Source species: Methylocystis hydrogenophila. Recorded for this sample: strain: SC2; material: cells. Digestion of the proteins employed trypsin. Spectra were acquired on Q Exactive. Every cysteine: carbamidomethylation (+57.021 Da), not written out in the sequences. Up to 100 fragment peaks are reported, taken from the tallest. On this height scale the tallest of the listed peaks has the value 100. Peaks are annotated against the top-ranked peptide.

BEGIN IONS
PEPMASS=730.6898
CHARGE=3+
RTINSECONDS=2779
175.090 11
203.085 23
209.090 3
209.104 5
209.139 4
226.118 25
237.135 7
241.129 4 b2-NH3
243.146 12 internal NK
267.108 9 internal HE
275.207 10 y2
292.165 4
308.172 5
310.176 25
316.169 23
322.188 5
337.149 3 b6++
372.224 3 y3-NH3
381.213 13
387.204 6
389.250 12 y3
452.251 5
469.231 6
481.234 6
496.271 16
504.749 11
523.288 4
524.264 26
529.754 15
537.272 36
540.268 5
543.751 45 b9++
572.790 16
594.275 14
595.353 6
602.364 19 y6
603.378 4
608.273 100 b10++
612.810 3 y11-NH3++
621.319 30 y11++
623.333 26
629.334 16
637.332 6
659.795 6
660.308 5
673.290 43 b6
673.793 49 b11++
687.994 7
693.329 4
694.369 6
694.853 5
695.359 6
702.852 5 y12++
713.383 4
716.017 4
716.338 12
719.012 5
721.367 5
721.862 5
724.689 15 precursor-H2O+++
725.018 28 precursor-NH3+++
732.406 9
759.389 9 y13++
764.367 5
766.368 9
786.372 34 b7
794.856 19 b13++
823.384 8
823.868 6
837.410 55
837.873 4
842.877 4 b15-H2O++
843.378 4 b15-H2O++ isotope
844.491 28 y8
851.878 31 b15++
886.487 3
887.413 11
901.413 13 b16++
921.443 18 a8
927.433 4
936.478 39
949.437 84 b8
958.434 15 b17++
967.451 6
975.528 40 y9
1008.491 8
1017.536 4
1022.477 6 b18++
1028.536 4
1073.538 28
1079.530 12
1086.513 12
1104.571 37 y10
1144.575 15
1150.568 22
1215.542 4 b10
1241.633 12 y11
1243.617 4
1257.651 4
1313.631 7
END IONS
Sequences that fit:
1. TREGNDLYHEMIEGGVNKK [almost certain, 99%]
Mods: none
Chemical formula: C92H148N28O32S
Theoretical neutral mass: 2189.0535 Da
Precursor mass error: -2.7 ppm
Matched intensity: 51%
Backbone bonds with an ion: 11 of 18
Observed mass: 2189.048 Da
Order not fixed by the main ion series: T1-D6, I12-E13